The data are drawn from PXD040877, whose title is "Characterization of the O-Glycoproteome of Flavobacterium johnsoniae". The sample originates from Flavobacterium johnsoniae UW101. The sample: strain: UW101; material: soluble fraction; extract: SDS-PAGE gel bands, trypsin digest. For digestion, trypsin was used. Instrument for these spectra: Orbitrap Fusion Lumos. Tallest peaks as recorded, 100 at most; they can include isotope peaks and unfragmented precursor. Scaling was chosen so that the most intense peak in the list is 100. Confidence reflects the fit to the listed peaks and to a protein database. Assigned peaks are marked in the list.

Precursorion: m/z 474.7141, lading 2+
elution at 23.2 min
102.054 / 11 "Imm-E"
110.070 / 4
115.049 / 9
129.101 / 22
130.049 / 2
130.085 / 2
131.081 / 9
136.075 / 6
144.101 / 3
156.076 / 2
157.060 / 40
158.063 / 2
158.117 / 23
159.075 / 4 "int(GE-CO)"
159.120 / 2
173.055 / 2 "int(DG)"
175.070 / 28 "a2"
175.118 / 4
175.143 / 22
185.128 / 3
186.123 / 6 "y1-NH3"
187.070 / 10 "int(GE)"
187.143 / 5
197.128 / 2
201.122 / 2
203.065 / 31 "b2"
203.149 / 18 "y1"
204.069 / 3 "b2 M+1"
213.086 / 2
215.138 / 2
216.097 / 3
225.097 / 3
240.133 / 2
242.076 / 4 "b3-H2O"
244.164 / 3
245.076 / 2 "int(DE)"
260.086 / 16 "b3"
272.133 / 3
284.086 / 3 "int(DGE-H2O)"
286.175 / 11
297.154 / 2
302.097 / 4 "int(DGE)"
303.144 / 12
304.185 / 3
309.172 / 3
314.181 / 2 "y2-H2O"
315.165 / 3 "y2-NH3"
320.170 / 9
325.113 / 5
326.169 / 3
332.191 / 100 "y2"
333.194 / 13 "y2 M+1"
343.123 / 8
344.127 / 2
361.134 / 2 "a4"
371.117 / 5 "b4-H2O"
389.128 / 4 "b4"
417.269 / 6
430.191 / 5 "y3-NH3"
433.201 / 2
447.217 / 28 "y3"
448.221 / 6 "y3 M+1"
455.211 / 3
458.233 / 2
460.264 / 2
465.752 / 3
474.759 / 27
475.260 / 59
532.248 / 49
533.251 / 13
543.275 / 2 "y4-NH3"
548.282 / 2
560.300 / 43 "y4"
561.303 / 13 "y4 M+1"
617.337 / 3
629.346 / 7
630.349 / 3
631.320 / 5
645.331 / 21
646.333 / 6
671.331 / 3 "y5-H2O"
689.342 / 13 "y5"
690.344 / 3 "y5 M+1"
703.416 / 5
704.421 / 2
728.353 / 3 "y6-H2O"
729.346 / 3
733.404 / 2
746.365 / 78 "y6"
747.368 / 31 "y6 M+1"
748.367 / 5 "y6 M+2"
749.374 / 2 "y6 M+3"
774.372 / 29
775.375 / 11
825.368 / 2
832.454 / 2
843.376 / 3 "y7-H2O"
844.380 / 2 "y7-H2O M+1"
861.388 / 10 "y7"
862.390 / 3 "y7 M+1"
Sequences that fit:
1) SDGEIDER(+28.03) (0.90)
Mods: dimethylation on R8; Precursor mass error: -6.3 ppm; Explained intensity: 51%; Bonds covered: 7 of 7; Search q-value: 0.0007; Order taken from the database: none